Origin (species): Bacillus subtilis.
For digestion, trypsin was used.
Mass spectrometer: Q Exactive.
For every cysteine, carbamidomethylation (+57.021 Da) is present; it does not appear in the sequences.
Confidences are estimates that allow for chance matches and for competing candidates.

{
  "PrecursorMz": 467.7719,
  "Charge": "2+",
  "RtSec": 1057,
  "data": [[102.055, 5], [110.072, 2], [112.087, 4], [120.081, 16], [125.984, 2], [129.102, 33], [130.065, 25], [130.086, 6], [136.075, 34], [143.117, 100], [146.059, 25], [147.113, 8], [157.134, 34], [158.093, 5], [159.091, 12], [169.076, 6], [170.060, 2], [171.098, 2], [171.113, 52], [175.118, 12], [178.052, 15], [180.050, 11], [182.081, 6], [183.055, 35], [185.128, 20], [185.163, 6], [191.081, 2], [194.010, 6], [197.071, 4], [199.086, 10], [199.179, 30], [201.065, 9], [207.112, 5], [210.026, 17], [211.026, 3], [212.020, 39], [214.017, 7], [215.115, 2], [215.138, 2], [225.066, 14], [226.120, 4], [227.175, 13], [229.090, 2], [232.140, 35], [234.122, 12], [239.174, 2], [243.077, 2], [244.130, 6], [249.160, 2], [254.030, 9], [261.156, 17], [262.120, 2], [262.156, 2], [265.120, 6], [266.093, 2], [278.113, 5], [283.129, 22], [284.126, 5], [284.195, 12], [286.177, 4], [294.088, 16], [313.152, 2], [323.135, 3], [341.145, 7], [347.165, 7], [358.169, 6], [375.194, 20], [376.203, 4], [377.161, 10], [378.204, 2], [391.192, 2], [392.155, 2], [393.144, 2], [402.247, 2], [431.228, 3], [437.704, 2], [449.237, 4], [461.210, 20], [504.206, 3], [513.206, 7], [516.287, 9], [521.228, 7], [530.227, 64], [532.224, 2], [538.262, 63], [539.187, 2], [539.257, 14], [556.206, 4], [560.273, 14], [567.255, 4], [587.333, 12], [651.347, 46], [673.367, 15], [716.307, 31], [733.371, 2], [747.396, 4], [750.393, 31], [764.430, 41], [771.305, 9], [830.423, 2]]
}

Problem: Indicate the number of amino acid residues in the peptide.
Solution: Length: 8 residues.

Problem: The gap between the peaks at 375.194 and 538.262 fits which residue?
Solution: Between the peaks lies a gap of 163.068, matching tyrosine (Y), for which the residue mass is 163.063.

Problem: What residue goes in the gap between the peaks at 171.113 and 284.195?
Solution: Observed 113.082, residue mass 113.084, matched to leucine or isoleucine (L/I).

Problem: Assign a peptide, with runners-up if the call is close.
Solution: AVIIYNNK
Estimated confidence: 0.99

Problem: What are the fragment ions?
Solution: {"y1": 147.113, "y2": 261.156, "y3": 375.194, "y4": 538.262, "y5": 651.347, "y6": 764.430, "b2": 171.113, "b3": 284.195, "y1-H2O": 129.102, "y1-NH3": 130.086, "y2-NH3": 244.130, "y3-NH3": 358.169, "y4-NH3": 521.228, "y6-NH3": 747.396, "a2": 143.117, "int(YNN)": 392.155, "imm. Y": 136.075}

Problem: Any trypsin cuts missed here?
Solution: Zero missed sites.

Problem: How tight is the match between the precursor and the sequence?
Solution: The expected m/z is 467.7715, making the error +0.9 ppm.

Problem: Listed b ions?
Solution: b2 and b3.

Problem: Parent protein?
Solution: Aminopeptidase YwaD (ywaD, P25152), residues 172 to 179.